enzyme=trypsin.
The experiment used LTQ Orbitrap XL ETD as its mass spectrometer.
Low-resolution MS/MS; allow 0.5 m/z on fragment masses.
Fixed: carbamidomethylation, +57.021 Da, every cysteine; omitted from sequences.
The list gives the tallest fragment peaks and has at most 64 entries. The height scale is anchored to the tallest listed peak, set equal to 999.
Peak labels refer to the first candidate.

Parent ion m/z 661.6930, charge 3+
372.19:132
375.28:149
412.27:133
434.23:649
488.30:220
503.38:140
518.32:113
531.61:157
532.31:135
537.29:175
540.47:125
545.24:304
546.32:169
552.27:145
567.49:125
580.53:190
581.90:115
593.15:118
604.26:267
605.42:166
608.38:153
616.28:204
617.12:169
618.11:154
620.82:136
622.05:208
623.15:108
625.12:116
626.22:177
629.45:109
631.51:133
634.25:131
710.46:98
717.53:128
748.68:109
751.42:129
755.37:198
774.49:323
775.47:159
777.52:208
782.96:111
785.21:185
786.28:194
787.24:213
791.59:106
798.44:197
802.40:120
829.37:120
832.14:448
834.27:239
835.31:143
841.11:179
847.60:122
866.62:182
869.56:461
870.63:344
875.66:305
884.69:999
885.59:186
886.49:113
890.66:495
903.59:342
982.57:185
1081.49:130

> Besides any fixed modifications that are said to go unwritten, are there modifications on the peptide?
Negative.

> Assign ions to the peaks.
- y5, 503.38
- y6 +T, 604.26
- y7 +L, 717.53
- y8 +G, 774.49
- y9 +E, 903.59
- y11++ +TV, 552.27
- y17++, 884.69
- b4, 412.27
- b7 +PEI, 751.42
- b15++, 791.59
- b16++ +V, 841.11
- b17++ +V, 890.66
- b16-H2O++, 832.14
- y8 isotope, 775.47

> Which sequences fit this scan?
SQPVPEIETVEGLTTVVGK (confidence 99%)

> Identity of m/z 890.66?
m/z 890.66 is assigned as b17++, that is, the first 17 residues (SQPVPEIETVEGLTTVV), charge 2+.

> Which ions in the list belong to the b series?
b4, b7, b15, b16 and b17.

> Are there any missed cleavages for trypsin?
Zero missed sites.